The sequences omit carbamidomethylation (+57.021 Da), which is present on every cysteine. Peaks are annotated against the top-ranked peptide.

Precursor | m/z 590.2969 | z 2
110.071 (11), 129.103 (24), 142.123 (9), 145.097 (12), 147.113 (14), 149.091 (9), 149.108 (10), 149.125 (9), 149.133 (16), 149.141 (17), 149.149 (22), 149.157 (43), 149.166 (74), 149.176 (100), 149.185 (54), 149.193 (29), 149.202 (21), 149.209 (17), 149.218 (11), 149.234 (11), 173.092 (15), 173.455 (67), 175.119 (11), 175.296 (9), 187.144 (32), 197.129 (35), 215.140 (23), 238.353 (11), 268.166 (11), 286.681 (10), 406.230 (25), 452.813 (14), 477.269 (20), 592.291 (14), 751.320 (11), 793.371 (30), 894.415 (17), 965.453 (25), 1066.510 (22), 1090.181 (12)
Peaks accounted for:
147.113	y1
406.230	y4
477.269	y5
592.291	y6
793.371	y8
894.415	y9
965.453	y10
1066.510	y11
215.140	b2
129.103	y1-H2O
197.129	b2-H2O
268.166	b3-H2O
187.144	a2
What it could be:
* ITATSNDATTGK: firm, 99%
Monoisotopic mass: 1178.5779 Da
Precursor mass error: +1.1 ppm
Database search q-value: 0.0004
Protein match: Hep/Hag repeat protein (HMPREF0397_0591, D5RBK6)
Position in protein: 231-242
Organism: Fusobacterium nucleatum

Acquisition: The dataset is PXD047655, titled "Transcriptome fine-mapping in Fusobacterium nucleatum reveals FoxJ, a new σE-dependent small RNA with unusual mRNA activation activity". The sample was prepared from Fusobacterium nucleatum subsp. nucleatum ATCC 23726. Recorded for this sample: strain: ATCC 23726; material: cells; genome: NZ_CP028109.1. The digesting enzyme was trypsin. MS instrument: Orbitrap Fusion | fragmentation: HCD.